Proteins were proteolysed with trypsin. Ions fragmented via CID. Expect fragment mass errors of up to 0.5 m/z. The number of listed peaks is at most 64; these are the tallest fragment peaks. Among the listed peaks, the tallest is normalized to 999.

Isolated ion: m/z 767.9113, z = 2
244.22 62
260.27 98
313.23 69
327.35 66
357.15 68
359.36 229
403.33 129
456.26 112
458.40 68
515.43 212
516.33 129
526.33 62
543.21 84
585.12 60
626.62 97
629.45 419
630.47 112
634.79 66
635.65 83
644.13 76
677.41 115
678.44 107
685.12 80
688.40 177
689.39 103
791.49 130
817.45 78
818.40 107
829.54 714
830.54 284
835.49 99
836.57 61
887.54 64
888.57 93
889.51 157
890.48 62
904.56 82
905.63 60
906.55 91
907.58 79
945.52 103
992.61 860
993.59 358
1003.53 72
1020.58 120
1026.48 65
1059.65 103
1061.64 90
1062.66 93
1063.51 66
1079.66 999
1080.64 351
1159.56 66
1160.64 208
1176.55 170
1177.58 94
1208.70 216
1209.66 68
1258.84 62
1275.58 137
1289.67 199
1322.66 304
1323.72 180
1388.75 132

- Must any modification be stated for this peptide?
  No, nothing to report.

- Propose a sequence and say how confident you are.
  VLNESYEANGVVLK, very strong, 99%

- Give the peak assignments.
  [(260.27, "y2"), (359.36, "y3"), (458.40, "y4"), (515.43, "y5"), (629.45, "y6"), (829.54, "y8"), (992.61, "y9"), (1079.66, "y10"), (1208.70, "y11"), (1322.66, "y12"), (327.35, "b3"), (456.26, "b4"), (543.21, "b5"), (835.49, "b7"), (906.55, "b8"), (1020.58, "b9"), (1176.55, "b11"), (1275.58, "b12"), (1388.75, "b13"), (1061.64, "y10-H2O"), (1062.66, "y10-NH3"), (526.33, "b5-NH3"), (688.40, "b6-H2O"), (817.45, "b7-H2O"), (818.40, "b7-NH3"), (888.57, "b8-H2O"), (889.51, "b8-NH3"), (1003.53, "b9-NH3"), (1159.56, "b11-NH3"), (630.47, "y6 isotope"), (830.54, "y8 isotope"), (836.57, "b7 isotope"), (890.48, "b8-NH3 isotope"), (993.59, "y9 isotope"), (1063.51, "y10-NH3 isotope"), (1080.64, "y10 isotope"), (1177.58, "b11 isotope"), (1209.66, "y11 isotope"), (1323.72, "y12 isotope")]

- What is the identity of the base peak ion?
  Ion: y10. m/z: 1079.66. Corresponds to the last 10 residues (SYEANGVVLK), charge 1+.

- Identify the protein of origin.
  GTPase HflX (hflX, Q6MIB6, Bdellovibrio bacteriovorus), residues 439 to 452.

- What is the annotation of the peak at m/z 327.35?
  The ion b3 accounts for m/z 327.35: the first 3 residues (VLN), charge 1+.

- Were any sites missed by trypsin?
  Missed sites: 0.